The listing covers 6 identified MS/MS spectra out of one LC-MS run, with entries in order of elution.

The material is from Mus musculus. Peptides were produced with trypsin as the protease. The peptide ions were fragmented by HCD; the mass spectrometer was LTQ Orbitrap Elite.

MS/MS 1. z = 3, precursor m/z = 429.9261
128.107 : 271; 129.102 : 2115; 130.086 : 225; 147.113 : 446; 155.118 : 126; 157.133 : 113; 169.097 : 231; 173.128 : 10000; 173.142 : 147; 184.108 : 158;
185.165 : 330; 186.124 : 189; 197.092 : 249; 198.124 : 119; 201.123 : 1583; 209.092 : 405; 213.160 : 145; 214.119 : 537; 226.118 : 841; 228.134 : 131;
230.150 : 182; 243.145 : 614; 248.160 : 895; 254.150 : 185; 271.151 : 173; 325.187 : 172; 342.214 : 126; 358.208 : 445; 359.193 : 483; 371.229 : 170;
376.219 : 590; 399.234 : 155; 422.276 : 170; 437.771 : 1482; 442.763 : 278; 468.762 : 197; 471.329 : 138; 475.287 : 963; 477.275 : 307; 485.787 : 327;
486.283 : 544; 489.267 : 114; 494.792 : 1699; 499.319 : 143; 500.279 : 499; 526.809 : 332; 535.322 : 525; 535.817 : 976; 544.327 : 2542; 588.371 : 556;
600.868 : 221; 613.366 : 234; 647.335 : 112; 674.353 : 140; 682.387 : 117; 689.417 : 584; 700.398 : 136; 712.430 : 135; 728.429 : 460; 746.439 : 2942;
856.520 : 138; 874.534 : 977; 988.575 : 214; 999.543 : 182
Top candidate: SLVNKGTLVQTK
Certainty: 99%
Organism: Mus musculus
Neutral mass: 1286.756 Da
Residues whose order the peaks leave open: none
Labelled peaks:
128.107 : 271 <unknown>; 129.102 : 2115 <y_1-H2O+>; 130.086 : 225 <y_1-NH3+>; 147.113 : 446 <y_1+>; 155.118 : 126 <unknown>; 157.133 : 113 <unknown>; 169.097 : 231 <unknown>; 173.128 : 10000 <a_2+>; 173.142 : 147 <unknown>; 184.108 : 158 <unknown>;
185.165 : 330 <LV-CO internal>; 186.124 : 189 <KG internal>; 197.092 : 249 <unknown>; 198.124 : 119 <unknown>; 201.123 : 1583 <b_2+>; 209.092 : 405 <unknown>; 213.160 : 145 <LV internal>; 214.119 : 537 <VN internal>; 226.118 : 841 <unknown>; 228.134 : 131 <VQ internal>;
230.150 : 182 <y_2-H2O+>; 243.145 : 614 <NK internal>; 248.160 : 895 <y_2+>; 254.150 : 185 <unknown>; 271.151 : 173 <unknown>; 325.187 : 172 <unknown>; 342.214 : 126 <VNK internal>; 358.208 : 445 <y_3-H2O+>; 359.193 : 483 <y_3-NH3+>; 371.229 : 170 <GTLV internal>;
376.219 : 590 <y_3+>; 399.234 : 155 <VNKG internal>; 422.276 : 170 <unknown>; 437.771 : 1482 <y_8++>; 442.763 : 278 <unknown>; 468.762 : 197 <unknown>; 471.329 : 138 <unknown>; 475.287 : 963 <y_4+>; 477.275 : 307 <unknown>; 485.787 : 327 <y_9-H2O++>;
486.283 : 544 <y_9-NH3++>; 489.267 : 114 <unknown>; 494.792 : 1699 <y_9++>; 499.319 : 143 <unknown>; 500.279 : 499 <unknown>; 526.809 : 332 <unknown>; 535.322 : 525 <y_10-H2O++>; 535.817 : 976 <y_10-NH3++>; 544.327 : 2542 <y_10++>; 588.371 : 556 <y_5+>;
600.868 : 221 <y_11++>; 613.366 : 234 <unknown>; 647.335 : 112 <unknown>; 674.353 : 140 <unknown>; 682.387 : 117 <b_7-H2O+>; 689.417 : 584 <y_6+>; 700.398 : 136 <b_7+>; 712.430 : 135 <unknown>; 728.429 : 460 <y_7-H2O+>; 746.439 : 2942 <y_7+>;
856.520 : 138 <y_8-H2O+>; 874.534 : 977 <y_8+>; 988.575 : 214 <y_9+>; 999.543 : 182 <unknown>

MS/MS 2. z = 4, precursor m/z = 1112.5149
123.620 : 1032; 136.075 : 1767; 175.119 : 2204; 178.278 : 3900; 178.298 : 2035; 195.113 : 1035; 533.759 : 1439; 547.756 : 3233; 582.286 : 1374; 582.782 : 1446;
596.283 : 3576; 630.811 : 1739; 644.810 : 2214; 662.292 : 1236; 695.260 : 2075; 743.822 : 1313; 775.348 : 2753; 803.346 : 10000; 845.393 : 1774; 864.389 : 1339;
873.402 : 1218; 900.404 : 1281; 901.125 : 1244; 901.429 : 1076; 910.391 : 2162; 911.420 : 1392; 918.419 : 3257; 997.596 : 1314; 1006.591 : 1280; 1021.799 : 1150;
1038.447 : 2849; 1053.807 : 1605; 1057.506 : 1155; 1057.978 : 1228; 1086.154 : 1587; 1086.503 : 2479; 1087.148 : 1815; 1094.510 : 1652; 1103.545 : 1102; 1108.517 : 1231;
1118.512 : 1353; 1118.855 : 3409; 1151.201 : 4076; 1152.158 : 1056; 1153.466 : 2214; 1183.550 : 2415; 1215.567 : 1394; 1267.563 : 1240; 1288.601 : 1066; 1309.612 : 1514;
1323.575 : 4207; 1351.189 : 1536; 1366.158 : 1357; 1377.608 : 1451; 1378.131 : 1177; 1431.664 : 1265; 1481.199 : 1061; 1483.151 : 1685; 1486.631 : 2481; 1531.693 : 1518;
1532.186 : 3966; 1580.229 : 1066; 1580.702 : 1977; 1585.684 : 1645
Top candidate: YGPQYGHPPPPPPPPDYGPHADSPVLMVYGLDQSKMNC[Carbamidomethyl]DR
Certainty: 90%
Organism: Mus musculus
Neutral mass: 4446.030 Da
Residues whose order the peaks leave open: Y1-H7, P15-D16, Y17-V25, G30-L31, S34-K35, M36-D39
Labelled peaks:
123.620 : 1032 <unknown>; 136.075 : 1767 <imm(Y)>; 175.119 : 2204 <y_1+>; 178.278 : 3900 <unknown>; 178.298 : 2035 <unknown>; 195.113 : 1035 <PP internal>; 533.759 : 1439 <unknown>; 547.756 : 3233 <b_10++>; 582.286 : 1374 <unknown>; 582.782 : 1446 <unknown>;
596.283 : 3576 <b_11++>; 630.811 : 1739 <unknown>; 644.810 : 2214 <b_12++>; 662.292 : 1236 <y_11++>; 695.260 : 2075 <y_5+>; 743.822 : 1313 <y_12++>; 775.348 : 2753 <a_7+>; 803.346 : 10000 <b_7+>; 845.393 : 1774 <unknown>; 864.389 : 1339 <unknown>;
873.402 : 1218 <b_25+++>; 900.404 : 1281 <b_8+>; 901.125 : 1244 <unknown>; 901.429 : 1076 <unknown>; 910.391 : 2162 <y_7+>; 911.420 : 1392 <unknown>; 918.419 : 3257 <y_24+++>; 997.596 : 1314 <unknown>; 1006.591 : 1280 <unknown>; 1021.799 : 1150 <unknown>;
1038.447 : 2849 <y_8+>; 1053.807 : 1605 <y_28+++>; 1057.506 : 1155 <unknown>; 1057.978 : 1228 <unknown>; 1086.154 : 1587 <y_29+++>; 1086.503 : 2479 <unknown>; 1087.148 : 1815 <unknown>; 1094.510 : 1652 <b_10+>; 1103.545 : 1102 <unknown>; 1108.517 : 1231 <unknown>;
1118.512 : 1353 <y_30+++>; 1118.855 : 3409 <y_30+++ iso1>; 1151.201 : 4076 <unknown>; 1152.158 : 1056 <unknown>; 1153.466 : 2214 <y_9+>; 1183.550 : 2415 <unknown>; 1215.567 : 1394 <y_33+++>; 1267.563 : 1240 <unknown>; 1288.601 : 1066 <b_12+>; 1309.612 : 1514 <b_25++>;
1323.575 : 4207 <y_11+>; 1351.189 : 1536 <unknown>; 1366.158 : 1357 <b_26++>; 1377.608 : 1451 <unknown>; 1378.131 : 1177 <unknown>; 1431.664 : 1265 <b_27++>; 1481.199 : 1061 <b_28++>; 1483.151 : 1685 <y_26++>; 1486.631 : 2481 <y_12+>; 1531.693 : 1518 <y_27++>;
1532.186 : 3966 <y_27++ iso1>; 1580.229 : 1066 <y_28++>; 1580.702 : 1977 <unknown>; 1585.684 : 1645 <y_13+>

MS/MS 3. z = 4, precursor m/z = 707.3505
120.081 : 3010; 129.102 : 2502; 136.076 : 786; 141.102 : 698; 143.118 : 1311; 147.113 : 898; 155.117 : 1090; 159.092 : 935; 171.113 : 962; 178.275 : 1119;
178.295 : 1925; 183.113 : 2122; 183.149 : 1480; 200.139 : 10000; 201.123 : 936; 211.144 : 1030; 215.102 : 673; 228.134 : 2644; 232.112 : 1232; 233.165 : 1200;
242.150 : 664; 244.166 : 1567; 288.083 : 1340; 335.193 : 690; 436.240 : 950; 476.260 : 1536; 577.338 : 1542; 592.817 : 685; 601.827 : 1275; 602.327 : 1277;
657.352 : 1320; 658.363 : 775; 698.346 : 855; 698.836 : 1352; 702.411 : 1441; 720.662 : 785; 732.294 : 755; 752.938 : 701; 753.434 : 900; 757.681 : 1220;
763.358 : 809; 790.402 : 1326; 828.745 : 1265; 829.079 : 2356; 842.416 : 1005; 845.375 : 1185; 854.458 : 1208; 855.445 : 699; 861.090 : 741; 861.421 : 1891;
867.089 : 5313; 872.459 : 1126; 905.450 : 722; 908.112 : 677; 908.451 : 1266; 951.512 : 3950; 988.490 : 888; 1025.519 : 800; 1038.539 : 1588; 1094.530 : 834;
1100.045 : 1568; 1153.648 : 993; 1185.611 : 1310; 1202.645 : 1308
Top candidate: NLDDGIDDERLQKEFSPFGTITSTK
Certainty: 90%
Neutral mass: 2825.373 Da
Residues whose order the peaks leave open: N1-L2, G5-I6, D7-E14, F18-I21, S23-T24
Labelled peaks:
120.081 : 3010 <imm(F)>; 129.102 : 2502 <y_1-H2O+>; 136.076 : 786 <unknown>; 141.102 : 698 <unknown>; 143.118 : 1311 <GI-CO internal>; 147.113 : 898 <y_1+>; 155.117 : 1090 <unknown>; 159.092 : 935 <y_3-H2O++>; 171.113 : 962 <GI internal>; 178.275 : 1119 <unknown>;
178.295 : 1925 <unknown>; 183.113 : 2122 <unknown>; 183.149 : 1480 <unknown>; 200.139 : 10000 <a_2+>; 201.123 : 936 <unknown>; 211.144 : 1030 <unknown>; 215.102 : 673 <unknown>; 228.134 : 2644 <b_2+>; 232.112 : 1232 <unknown>; 233.165 : 1200 <unknown>;
242.150 : 664 <LQ internal>; 244.166 : 1567 <unknown>; 288.083 : 1340 <DDG internal>; 335.193 : 690 <y_3+>; 436.240 : 950 <y_4+>; 476.260 : 1536 <y_9++>; 577.338 : 1542 <unknown>; 592.817 : 685 <unknown>; 601.827 : 1275 <unknown>; 602.327 : 1277 <unknown>;
657.352 : 1320 <unknown>; 658.363 : 775 <unknown>; 698.346 : 855 <unknown>; 698.836 : 1352 <unknown>; 702.411 : 1441 <unknown>; 720.662 : 785 <unknown>; 732.294 : 755 <unknown>; 752.938 : 701 <unknown>; 753.434 : 900 <unknown>; 757.681 : 1220 <unknown>;
763.358 : 809 <unknown>; 790.402 : 1326 <y_21+++>; 828.745 : 1265 <y_22+++>; 829.079 : 2356 <y_22+++ iso1>; 842.416 : 1005 <unknown>; 845.375 : 1185 <unknown>; 854.458 : 1208 <y_8+>; 855.445 : 699 <unknown>; 861.090 : 741 <unknown>; 861.421 : 1891 <unknown>;
867.089 : 5313 <y_23+++>; 872.459 : 1126 <unknown>; 905.450 : 722 <unknown>; 908.112 : 677 <unknown>; 908.451 : 1266 <unknown>; 951.512 : 3950 <y_9+>; 988.490 : 888 <unknown>; 1025.519 : 800 <unknown>; 1038.539 : 1588 <y_10+>; 1094.530 : 834 <unknown>;
1100.045 : 1568 <y_19++>; 1153.648 : 993 <unknown>; 1185.611 : 1310 <y_11+>; 1202.645 : 1308 <unknown>

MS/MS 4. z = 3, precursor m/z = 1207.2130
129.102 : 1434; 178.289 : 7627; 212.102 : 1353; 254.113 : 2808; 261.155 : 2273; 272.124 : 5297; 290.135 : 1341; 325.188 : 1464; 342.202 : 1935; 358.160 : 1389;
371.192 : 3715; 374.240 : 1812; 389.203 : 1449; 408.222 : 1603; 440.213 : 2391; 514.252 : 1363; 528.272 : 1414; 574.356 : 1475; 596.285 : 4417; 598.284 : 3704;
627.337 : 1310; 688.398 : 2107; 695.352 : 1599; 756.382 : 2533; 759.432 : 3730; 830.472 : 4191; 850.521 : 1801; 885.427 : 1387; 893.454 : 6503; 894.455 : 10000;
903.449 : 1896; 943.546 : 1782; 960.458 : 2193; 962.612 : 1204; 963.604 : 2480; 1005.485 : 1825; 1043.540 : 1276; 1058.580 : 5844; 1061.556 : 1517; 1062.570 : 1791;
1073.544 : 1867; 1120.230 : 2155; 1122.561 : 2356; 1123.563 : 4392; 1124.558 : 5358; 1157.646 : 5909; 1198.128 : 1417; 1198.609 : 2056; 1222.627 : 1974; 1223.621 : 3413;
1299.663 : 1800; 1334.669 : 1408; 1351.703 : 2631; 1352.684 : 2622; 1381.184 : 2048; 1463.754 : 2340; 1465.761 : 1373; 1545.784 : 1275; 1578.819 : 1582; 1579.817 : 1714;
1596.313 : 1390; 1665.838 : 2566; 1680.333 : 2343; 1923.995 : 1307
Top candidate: STTVPNIDGSLNTEDDDDDEDDVVDLAANSLLNK
Certainty: 90%
Organism: Mus musculus
Neutral mass: 3618.617 Da
Residues whose order the peaks leave open: S1-T3, P5-G9, S10-V23, S30-L31, N33-K34
Labelled peaks:
129.102 : 1434 <y_1-H2O+>; 178.289 : 7627 <unknown>; 212.102 : 1353 <unknown>; 254.113 : 2808 <unknown>; 261.155 : 2273 <y_2+>; 272.124 : 5297 <b_3-H2O+>; 290.135 : 1341 <b_3+>; 325.188 : 1464 <PNI internal>; 342.202 : 1935 <unknown>; 358.160 : 1389 <unknown>;
371.192 : 3715 <b_4-H2O+>; 374.240 : 1812 <y_3+>; 389.203 : 1449 <b_4+>; 408.222 : 1603 <unknown>; 440.213 : 2391 <PNID internal>; 514.252 : 1363 <unknown>; 528.272 : 1414 <unknown>; 574.356 : 1475 <y_5+>; 596.285 : 4417 <unknown>; 598.284 : 3704 <unknown>;
627.337 : 1310 <unknown>; 688.398 : 2107 <y_6+>; 695.352 : 1599 <unknown>; 756.382 : 2533 <unknown>; 759.432 : 3730 <y_7+>; 830.472 : 4191 <y_8+>; 850.521 : 1801 <unknown>; 885.427 : 1387 <b_9+>; 893.454 : 6503 <unknown>; 894.455 : 10000 <unknown>;
903.449 : 1896 <unknown>; 943.546 : 1782 <y_9+>; 960.458 : 2193 <unknown>; 962.612 : 1204 <unknown>; 963.604 : 2480 <unknown>; 1005.485 : 1825 <unknown>; 1043.540 : 1276 <unknown>; 1058.580 : 5844 <y_10+>; 1061.556 : 1517 <unknown>; 1062.570 : 1791 <unknown>;
1073.544 : 1867 <unknown>; 1120.230 : 2155 <unknown>; 1122.561 : 2356 <unknown>; 1123.563 : 4392 <unknown>; 1124.558 : 5358 <unknown>; 1157.646 : 5909 <y_11+>; 1198.128 : 1417 <unknown>; 1198.609 : 2056 <unknown>; 1222.627 : 1974 <unknown>; 1223.621 : 3413 <unknown>;
1299.663 : 1800 <unknown>; 1334.669 : 1408 <unknown>; 1351.703 : 2631 <unknown>; 1352.684 : 2622 <unknown>; 1381.184 : 2048 <unknown>; 1463.754 : 2340 <unknown>; 1465.761 : 1373 <unknown>; 1545.784 : 1275 <unknown>; 1578.819 : 1582 <unknown>; 1579.817 : 1714 <unknown>;
1596.313 : 1390 <unknown>; 1665.838 : 2566 <unknown>; 1680.333 : 2343 <unknown>; 1923.995 : 1307 <unknown>

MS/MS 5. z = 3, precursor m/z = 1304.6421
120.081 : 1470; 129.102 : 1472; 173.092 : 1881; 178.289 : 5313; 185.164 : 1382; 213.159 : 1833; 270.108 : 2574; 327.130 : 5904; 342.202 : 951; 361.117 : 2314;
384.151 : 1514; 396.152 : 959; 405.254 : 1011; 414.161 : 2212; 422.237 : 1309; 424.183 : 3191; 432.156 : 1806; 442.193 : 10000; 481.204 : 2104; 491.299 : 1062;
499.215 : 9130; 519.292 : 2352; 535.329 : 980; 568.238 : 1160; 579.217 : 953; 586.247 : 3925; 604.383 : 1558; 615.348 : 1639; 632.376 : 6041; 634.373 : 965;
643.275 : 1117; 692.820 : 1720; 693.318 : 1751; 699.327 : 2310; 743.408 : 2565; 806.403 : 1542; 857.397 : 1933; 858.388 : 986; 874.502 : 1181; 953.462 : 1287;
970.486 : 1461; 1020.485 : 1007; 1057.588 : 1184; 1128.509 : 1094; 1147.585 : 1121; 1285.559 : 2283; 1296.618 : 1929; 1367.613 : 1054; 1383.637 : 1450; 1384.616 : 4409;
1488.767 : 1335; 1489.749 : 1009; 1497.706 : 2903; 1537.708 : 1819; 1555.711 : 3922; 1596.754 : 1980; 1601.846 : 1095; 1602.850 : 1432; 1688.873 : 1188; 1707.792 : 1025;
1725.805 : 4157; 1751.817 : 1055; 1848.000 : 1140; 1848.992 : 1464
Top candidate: MNDAFGDTKFSAVLVEPPPLNLPSAGLSSQELSGPGDGP
Certainty: 90%
Organism: Mus musculus
Neutral mass: 3910.904 Da
Residues whose order the peaks leave open: M1-D3, G6-A12, P17-L22, P23-E31, P35-D37, G38-P39
Labelled peaks:
120.081 : 1470 <imm(F)>; 129.102 : 1472 <unknown>; 173.092 : 1881 <y_2+>; 178.289 : 5313 <unknown>; 185.164 : 1382 <VL-CO internal>; 213.159 : 1833 <VL internal>; 270.108 : 2574 <y_3-H2O+>; 327.130 : 5904 <y_4-H2O+>; 342.202 : 951 <LVE internal>; 361.117 : 2314 <b_3+>;
384.151 : 1514 <unknown>; 396.152 : 959 <unknown>; 405.254 : 1011 <unknown>; 414.161 : 2212 <unknown>; 422.237 : 1309 <PPLN internal>; 424.183 : 3191 <y_5-H2O+>; 432.156 : 1806 <b_4+>; 442.193 : 10000 <y_5+>; 481.204 : 2104 <y_6-H2O+>; 491.299 : 1062 <unknown>;
499.215 : 9130 <y_6+>; 519.292 : 2352 <PPPLN internal>; 535.329 : 980 <unknown>; 568.238 : 1160 <y_7-H2O+>; 579.217 : 953 <b_5+>; 586.247 : 3925 <y_7+>; 604.383 : 1558 <unknown>; 615.348 : 1639 <unknown>; 632.376 : 6041 <PPPLNL internal>; 634.373 : 965 <unknown>;
643.275 : 1117 <b_12++>; 692.820 : 1720 <b_13++>; 693.318 : 1751 <b_13++ iso1>; 699.327 : 2310 <y_8+>; 743.408 : 2565 <unknown>; 806.403 : 1542 <unknown>; 857.397 : 1933 <unknown>; 858.388 : 986 <unknown>; 874.502 : 1181 <unknown>; 953.462 : 1287 <unknown>;
970.486 : 1461 <unknown>; 1020.485 : 1007 <unknown>; 1057.588 : 1184 <unknown>; 1128.509 : 1094 <unknown>; 1147.585 : 1121 <unknown>; 1285.559 : 2283 <b_12+>; 1296.618 : 1929 <unknown>; 1367.613 : 1054 <b_13-NH3+>; 1383.637 : 1450 <unknown>; 1384.616 : 4409 <b_13+>;
1488.767 : 1335 <unknown>; 1489.749 : 1009 <unknown>; 1497.706 : 2903 <b_14+>; 1537.708 : 1819 <y_17-H2O+>; 1555.711 : 3922 <y_17+>; 1596.754 : 1980 <b_15+>; 1601.846 : 1095 <unknown>; 1602.850 : 1432 <unknown>; 1688.873 : 1188 <unknown>; 1707.792 : 1025 <b_16-H2O+>;
1725.805 : 4157 <b_16+>; 1751.817 : 1055 <unknown>; 1848.000 : 1140 <unknown>; 1848.992 : 1464 <unknown>

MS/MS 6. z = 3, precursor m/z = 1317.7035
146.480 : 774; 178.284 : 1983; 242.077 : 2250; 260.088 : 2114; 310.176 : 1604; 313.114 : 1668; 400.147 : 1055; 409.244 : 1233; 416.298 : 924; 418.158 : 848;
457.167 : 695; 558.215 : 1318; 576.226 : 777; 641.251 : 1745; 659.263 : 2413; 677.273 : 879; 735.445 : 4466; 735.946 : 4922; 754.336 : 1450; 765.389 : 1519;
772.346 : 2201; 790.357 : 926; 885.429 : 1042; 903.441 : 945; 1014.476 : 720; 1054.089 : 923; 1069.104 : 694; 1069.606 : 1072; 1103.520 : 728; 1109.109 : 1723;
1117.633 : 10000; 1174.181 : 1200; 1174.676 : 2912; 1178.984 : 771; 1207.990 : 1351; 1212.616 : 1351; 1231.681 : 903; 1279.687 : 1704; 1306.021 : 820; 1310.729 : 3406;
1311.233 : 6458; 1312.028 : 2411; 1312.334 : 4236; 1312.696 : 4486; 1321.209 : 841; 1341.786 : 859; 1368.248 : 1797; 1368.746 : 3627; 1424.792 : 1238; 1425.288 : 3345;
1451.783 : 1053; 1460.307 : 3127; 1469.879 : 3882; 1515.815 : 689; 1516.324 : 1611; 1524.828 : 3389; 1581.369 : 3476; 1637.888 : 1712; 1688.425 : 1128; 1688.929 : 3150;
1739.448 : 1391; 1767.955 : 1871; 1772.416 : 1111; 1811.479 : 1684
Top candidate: DGSASGTTLLEALDC[Carbamidomethyl]ILPPTRPTDKPLRLPLQDVYK
Certainty: 90%
Organism: Mus musculus
Neutral mass: 3950.089 Da
Residues whose order the peaks leave open: D1-S3, A4-S5, G6-T7, C15-I16, P19-D24, P26-D33, Y35-K36
Labelled peaks:
146.480 : 774 <unknown>; 178.284 : 1983 <unknown>; 242.077 : 2250 <b_3-H2O+>; 260.088 : 2114 <b_3+>; 310.176 : 1604 <y_2+>; 313.114 : 1668 <b_4-H2O+>; 400.147 : 1055 <b_5-H2O+>; 409.244 : 1233 <y_3+>; 416.298 : 924 <unknown>; 418.158 : 848 <b_5+>;
457.167 : 695 <b_6-H2O+>; 558.215 : 1318 <b_7-H2O+>; 576.226 : 777 <b_7+>; 641.251 : 1745 <unknown>; 659.263 : 2413 <b_8-H2O+>; 677.273 : 879 <b_8+>; 735.445 : 4466 <y_12++>; 735.946 : 4922 <y_12++ iso1>; 754.336 : 1450 <unknown>; 765.389 : 1519 <unknown>;
772.346 : 2201 <b_9-H2O+>; 790.357 : 926 <b_9+>; 885.429 : 1042 <b_10-H2O+>; 903.441 : 945 <b_10+>; 1014.476 : 720 <b_11-H2O+>; 1054.089 : 923 <unknown>; 1069.104 : 694 <y_18++>; 1069.606 : 1072 <y_18++ iso1>; 1103.520 : 728 <b_12+>; 1109.109 : 1723 <unknown>;
1117.633 : 10000 <y_19++>; 1174.181 : 1200 <y_20++>; 1174.676 : 2912 <y_20++ iso1>; 1178.984 : 771 <unknown>; 1207.990 : 1351 <unknown>; 1212.616 : 1351 <unknown>; 1231.681 : 903 <unknown>; 1279.687 : 1704 <unknown>; 1306.021 : 820 <unknown>; 1310.729 : 3406 <y_22++>;
1311.233 : 6458 <y_22++ iso1>; 1312.028 : 2411 <precursor-NH3+++>; 1312.334 : 4236 <unknown>; 1312.696 : 4486 <unknown>; 1321.209 : 841 <unknown>; 1341.786 : 859 <y_11+>; 1368.248 : 1797 <y_23++>; 1368.746 : 3627 <y_23++ iso1>; 1424.792 : 1238 <y_24++>; 1425.288 : 3345 <y_24++ iso1>;
1451.783 : 1053 <y_25-NH3++>; 1460.307 : 3127 <y_25++>; 1469.879 : 3882 <y_12+>; 1515.815 : 689 <y_26-H2O++>; 1516.324 : 1611 <y_26-NH3++>; 1524.828 : 3389 <y_26++>; 1581.369 : 3476 <y_27++>; 1637.888 : 1712 <unknown>; 1688.425 : 1128 <y_29++>; 1688.929 : 3150 <y_29++ iso1>;
1739.448 : 1391 <unknown>; 1767.955 : 1871 <unknown>; 1772.416 : 1111 <unknown>; 1811.479 : 1684 <unknown>